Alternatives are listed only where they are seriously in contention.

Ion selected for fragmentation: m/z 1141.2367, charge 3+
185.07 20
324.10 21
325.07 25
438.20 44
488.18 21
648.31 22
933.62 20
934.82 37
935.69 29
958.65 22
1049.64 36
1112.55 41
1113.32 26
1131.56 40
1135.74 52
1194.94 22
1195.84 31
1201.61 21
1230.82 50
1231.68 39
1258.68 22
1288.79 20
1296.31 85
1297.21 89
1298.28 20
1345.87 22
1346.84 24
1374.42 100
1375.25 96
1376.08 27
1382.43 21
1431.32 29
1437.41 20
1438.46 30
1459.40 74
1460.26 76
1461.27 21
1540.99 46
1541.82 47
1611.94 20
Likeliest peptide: unassigned
Neutral mass: 3420.688 Da

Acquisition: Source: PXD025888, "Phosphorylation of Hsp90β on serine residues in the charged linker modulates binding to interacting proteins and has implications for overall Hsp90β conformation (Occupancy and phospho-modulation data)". The sample under study is from Homo sapiens. MS used: Orbitrap Fusion. Low-resolution MS/MS; allow 0.5 m/z on fragment masses.